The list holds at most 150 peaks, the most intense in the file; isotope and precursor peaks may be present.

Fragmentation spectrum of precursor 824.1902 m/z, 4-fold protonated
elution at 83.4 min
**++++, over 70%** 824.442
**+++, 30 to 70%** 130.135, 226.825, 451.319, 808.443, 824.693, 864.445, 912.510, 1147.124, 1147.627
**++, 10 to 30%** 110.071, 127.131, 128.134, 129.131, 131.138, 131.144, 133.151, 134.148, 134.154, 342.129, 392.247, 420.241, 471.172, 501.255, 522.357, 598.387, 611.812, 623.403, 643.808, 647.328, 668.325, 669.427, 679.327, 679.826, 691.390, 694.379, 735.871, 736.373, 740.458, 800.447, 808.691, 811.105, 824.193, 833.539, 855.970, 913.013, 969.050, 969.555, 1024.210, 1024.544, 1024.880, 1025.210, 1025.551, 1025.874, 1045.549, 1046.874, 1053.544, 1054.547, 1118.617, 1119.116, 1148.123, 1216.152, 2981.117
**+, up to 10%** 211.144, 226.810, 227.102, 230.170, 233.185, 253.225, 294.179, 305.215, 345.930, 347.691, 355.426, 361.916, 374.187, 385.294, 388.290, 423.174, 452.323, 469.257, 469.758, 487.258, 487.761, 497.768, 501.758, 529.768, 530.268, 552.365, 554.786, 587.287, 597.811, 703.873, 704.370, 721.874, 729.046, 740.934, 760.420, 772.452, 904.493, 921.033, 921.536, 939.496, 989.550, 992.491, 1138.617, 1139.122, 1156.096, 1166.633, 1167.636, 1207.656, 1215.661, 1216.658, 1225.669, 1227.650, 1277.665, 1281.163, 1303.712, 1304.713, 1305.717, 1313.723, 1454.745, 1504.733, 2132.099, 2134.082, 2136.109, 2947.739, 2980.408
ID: (+304.21)-DM(+15.99)TPVHGNNAILTIDRDIQEAAFK(+304.21)
Match probability: 99%
Monoisotopic mass: 3292.7371 Da
Precursor mass error: -1.6 ppm
Intensity explained: 53%
Protein: Penicillin-binding protein (Bd2460, Q6MKD9)
Organism: Bdellovibrio bacteriovorus
Peak annotations:
m/z 451.32: y1+
m/z 1147.12: y18++
m/z 1147.63: y18++ 13C
m/z 912.51: y13++
m/z 130.14: reporter ion
m/z 864.45: b5+
m/z 129.13: reporter ion
m/z 913.01: y13++ 13C
m/z 131.14: reporter ion
m/z 131.14: reporter ion
m/z 110.07: Imm-H
m/z 800.45: b5-CH4SO+
m/z 679.33: b10++
m/z 128.13: reporter ion
m/z 824.19: precursor++++
m/z 969.56: y14++ 13C
m/z 668.33: b3+
m/z 598.39: y2+
m/z 855.97: y12++
m/z 679.83: b10++ 13C
m/z 133.15: reporter ion
m/z 134.15: reporter ion
m/z 127.13: reporter ion
m/z 969.05: y14++
m/z 134.15: reporter ion
m/z 501.26: b6++
m/z 1118.62: y17++
m/z 1148.12: y18++ 13C2
m/z 643.81: b9++
m/z 691.39: y9++
m/z 669.43: y3+
m/z 1216.15: y19++ 13C
m/z 740.46: y4+
m/z 736.37: b11++ 13C
m/z 392.25: a1+
m/z 1119.12: y17++ 13C
m/z 735.87: b11++
m/z 420.24: b1+
m/z 1304.71: y21-H2O++
m/z 452.32: y1+ 13C
m/z 1215.66: y19++
m/z 1139.12: y18-NH3++ 13C
m/z 529.77: b7++
m/z 1216.66: y19++ 13C2
m/z 305.22: tag ion
m/z 501.76: b6++ 13C
m/z 1138.62: y18-NH3++
m/z 1207.66: y8-H2O+
m/z 530.27: b7++ 13C
m/z 423.17: int. HGNN
m/z 1313.72: y21++
m/z 1225.67: y8+

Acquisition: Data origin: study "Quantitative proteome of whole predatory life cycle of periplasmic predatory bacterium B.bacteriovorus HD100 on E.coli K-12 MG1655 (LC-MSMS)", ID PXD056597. The sample is from Bdellovibrio bacteriovorus HD100. Recorded for this sample: strain: HD100 and K-12 MG1655; material: cell pellet; genotype: wild type; medium: Ca/HEPES buffer. Protease: trypsin. Acquired on Orbitrap Fusion Lumos.